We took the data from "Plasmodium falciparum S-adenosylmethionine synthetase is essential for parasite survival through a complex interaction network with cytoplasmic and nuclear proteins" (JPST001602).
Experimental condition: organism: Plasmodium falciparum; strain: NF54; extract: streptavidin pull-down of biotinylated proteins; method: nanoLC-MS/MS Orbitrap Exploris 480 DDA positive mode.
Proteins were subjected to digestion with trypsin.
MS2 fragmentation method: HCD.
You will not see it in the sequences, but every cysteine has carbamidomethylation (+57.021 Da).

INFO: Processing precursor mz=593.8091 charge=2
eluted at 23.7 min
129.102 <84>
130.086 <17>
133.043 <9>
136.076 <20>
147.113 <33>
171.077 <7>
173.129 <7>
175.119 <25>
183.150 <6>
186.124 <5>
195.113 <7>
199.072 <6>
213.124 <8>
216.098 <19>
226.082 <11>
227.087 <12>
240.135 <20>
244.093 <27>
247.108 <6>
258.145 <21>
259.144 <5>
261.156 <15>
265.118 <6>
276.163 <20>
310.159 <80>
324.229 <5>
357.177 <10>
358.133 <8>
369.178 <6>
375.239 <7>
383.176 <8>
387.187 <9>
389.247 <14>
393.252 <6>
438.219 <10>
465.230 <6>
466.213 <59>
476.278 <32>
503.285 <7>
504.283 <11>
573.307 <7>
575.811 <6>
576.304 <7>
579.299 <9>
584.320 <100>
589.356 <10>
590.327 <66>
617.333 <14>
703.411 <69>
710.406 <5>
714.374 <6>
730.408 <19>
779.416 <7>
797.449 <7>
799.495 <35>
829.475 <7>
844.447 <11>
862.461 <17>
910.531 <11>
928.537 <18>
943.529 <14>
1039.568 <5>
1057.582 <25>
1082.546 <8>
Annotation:
147.11  y1
261.16  y2
503.29  y4
617.33  y5
730.41  y6
829.48  y7
943.53  y8
244.09  b2
358.13  b3
129.10  y1-H2O
130.09  y1-NH3
226.08  b2-H2O
216.10  a2
Peptide call: NENVLNEINK
Match probability: 99%
Modifications: none
Monoisotopic mass: 1185.5990 Da
Mass error: +3.9 ppm
Intensity explained: 24%
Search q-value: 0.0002
Neutral mass: 1185.604 Da
Another precursor seems to contribute: KEEPILSIEK/2 at m/z 593.34, with b2 258.15, b3 387.19, y5 589.36, b6 710.41, y7 799.50, b8 910.53, y8 928.54, b9 1039.57, y9 1057.58